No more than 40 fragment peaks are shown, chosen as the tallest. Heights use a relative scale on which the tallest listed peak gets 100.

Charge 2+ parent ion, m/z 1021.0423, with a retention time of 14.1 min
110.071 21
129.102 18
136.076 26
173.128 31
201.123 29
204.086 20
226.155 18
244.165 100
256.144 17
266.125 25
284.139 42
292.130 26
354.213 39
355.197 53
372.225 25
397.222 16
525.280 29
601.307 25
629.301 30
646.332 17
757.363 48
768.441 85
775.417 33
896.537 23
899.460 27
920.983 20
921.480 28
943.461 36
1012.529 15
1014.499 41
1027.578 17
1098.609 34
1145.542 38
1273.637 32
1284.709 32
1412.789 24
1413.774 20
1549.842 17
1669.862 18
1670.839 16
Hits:
  TVYQHQK(+58.01)AMKPWIQPK 75%
Observed mass: 2040.070 Da
Fragment matches:
110.071 21 Imm-H
129.102 18 y1-H2O
136.076 26 Imm-Y
173.128 31 a2
201.123 29 b2
204.086 20 none
226.155 18 y2-H2O
244.165 100 y2
256.144 17 internal-PW-CO
266.125 25 internal-QH
284.139 42 internal-PW
292.130 26 internal-YQ
354.213 39 y3-H2O
355.197 53 y3-NH3
372.225 25 y3
397.222 16 internal-PWI
525.280 29 internal-PWIQ
601.307 25 a5
629.301 30 b5
646.332 17 none
757.363 48 b6
768.441 85 y6
775.417 33 y12 2+
896.537 23 y7
899.460 27 b14 2+
920.983 20 y14 2+
921.480 28 y14 2+ M+1
943.461 36 b7
1012.529 15 precursor-NH3 2+
1014.499 41 b8
1027.578 17 y8
1098.609 34 y9
1145.542 38 b9
1273.637 32 b10
1284.709 32 y10
1412.789 24 y11
1413.774 20 none
1549.842 17 y12
1669.862 18 b13
1670.839 16 none

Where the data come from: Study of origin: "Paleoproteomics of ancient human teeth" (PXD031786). The sample material stems from Homo sapiens. The sample: material: ancient tooth. The digestion used trypsin. Instrument: Orbitrap Exploris 480.